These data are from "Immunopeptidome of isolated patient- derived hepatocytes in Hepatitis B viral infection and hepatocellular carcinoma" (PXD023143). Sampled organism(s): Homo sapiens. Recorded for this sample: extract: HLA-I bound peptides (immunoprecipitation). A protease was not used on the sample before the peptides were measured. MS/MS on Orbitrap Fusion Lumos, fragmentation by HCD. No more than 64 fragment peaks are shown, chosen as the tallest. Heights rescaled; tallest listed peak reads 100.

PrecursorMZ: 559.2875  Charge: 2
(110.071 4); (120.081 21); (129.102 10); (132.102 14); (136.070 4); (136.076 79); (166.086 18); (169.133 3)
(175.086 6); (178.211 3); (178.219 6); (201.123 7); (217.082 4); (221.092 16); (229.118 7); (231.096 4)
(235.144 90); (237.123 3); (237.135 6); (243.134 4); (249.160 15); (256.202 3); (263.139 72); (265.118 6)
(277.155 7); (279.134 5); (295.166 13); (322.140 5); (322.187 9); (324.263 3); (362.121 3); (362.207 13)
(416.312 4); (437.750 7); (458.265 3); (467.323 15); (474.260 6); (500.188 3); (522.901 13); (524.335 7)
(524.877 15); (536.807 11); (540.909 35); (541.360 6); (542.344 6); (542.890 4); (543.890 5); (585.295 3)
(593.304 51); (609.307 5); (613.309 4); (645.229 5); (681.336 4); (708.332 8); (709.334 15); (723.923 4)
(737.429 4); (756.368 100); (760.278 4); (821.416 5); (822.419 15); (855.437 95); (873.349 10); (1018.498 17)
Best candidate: VYVYGVDRF
Match probability: 99%
Modifications: none | Molecular formula: C54H76N12O14 | Mass error: +0.0 ppm | Intensity explained: 61% | Bond coverage: 6 of 8 | Source protein: Sodium-dependent neutral amino acid transporter B(0)AT1 (SLC6A19, Q695T7) | Location: 506-514 | Neutral mass: 1116.560 Da
Ions assigned: Imm-F (120.081), Imm-Y (136.076), y1+ (166.086), internal YG (221.092), a2+ (235.144), b2+ (263.139), y2+ (322.187), b3+ (362.207), y5+ (593.304), y6+ (756.368), y7+ (855.437), y8+ (1018.498)